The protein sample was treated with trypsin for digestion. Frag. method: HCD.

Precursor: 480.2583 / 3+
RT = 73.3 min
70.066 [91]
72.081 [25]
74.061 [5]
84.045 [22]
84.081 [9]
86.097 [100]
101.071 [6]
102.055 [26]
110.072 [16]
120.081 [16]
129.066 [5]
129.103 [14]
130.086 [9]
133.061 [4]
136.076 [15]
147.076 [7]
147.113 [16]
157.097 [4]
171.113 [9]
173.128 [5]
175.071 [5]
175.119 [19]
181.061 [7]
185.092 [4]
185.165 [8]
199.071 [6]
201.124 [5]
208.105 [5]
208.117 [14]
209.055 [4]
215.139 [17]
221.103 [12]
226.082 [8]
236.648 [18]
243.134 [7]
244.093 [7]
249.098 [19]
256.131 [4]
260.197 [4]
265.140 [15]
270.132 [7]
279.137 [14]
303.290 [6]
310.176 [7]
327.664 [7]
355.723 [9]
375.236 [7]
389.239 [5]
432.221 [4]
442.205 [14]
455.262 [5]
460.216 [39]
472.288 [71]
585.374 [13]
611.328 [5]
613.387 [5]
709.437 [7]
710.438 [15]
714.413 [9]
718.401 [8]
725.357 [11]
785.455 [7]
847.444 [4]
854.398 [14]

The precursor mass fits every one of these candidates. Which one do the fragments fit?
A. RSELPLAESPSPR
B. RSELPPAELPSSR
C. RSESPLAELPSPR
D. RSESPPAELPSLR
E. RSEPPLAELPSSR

D - RSESPPAELPSLR. Matches among the b and y ions: 1 for A, 1 for B, 3 for C, 12 for D and 1 for E.

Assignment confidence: 99%
Fragment annotation:
- 70.066: immonium P
- 84.045: immonium E-H2O
- 86.097: immonium L/I
- 102.055: immonium E
- 157.097: int(SP-CO)
- 173.128: int(SL-CO)
- 175.119: y1
- 185.092: int(SP)
- 201.124: int(SL)
- 215.139: int(EL-CO)
- 236.648: y4(2+)
- 243.134: int(EL)
- 270.132: b5-H2O(2+)
- 279.137: b5(2+)
- 327.664: b6(2+)
- 375.236: y3
- 432.221: a4
- 442.205: b4-H2O
- 455.262: y4-NH3
- 460.216: b4
- 472.288: y4
- 585.374: y5
- 714.413: y6
- 725.357: b7
- 785.455: y7
- 854.398: b8